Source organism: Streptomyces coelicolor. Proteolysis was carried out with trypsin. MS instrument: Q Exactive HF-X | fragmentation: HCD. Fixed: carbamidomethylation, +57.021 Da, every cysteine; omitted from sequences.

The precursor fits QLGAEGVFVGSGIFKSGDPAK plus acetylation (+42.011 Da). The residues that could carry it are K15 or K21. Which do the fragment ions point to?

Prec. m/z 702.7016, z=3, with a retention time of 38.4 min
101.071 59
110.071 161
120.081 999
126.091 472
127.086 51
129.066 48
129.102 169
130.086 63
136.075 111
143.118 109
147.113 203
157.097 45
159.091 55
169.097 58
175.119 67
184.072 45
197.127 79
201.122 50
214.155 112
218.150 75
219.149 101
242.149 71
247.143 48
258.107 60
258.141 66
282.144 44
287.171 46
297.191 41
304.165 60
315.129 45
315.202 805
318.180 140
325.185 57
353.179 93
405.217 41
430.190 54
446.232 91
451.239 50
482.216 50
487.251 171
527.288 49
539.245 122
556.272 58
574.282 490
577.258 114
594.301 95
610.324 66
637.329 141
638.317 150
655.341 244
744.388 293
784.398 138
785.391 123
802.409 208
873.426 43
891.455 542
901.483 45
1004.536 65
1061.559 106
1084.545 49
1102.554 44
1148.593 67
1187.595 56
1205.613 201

With the modification at K15, the peptide reads QLGAEGVFVGSGIFK[+42.0106]SGDPAK. K15 fits y1 at 147.113, y3 at 315.202 and y6 at 574.282; the alternative, K21, fails to.

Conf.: 99%
Peaks accounted for:
a1: 101.071
F immonium: 120.081
K(ac)-NH3 immonium: 126.091
internal GA: 129.066
y1-H2O: 129.102
y1-NH3: 130.086
K(ac) immonium: 143.118
y1: 147.113
internal GV: 157.097
internal PA: 169.097
y2-NH3: 201.122
a2: 214.155
y2: 218.150
internal VF-CO: 219.149
b2: 242.149
internal VF: 247.143
internal GAE: 258.107
b3-NH3: 282.144
y3-H2O: 297.191
internal GVF: 304.165
internal GAEG: 315.129
y3: 315.202
internal FK[+42.0106]: 318.180
b4-NH3: 353.179
internal K[+42.0106]SGD: 430.190
y8++: 446.232
y5: 487.251
b6-NH3: 539.245
b6: 556.272
y6: 574.282
y12-H2O++: 594.301
b7-H2O: 637.329
b7-NH3: 638.317
b7: 655.341
y7: 744.388
b8-H2O: 784.398
b8: 802.409
y8: 891.455
b9: 901.483
y9: 1004.536
y10: 1061.559
b12-H2O: 1084.545
b12: 1102.554
y11: 1148.593
y12-H2O: 1187.595
y12: 1205.613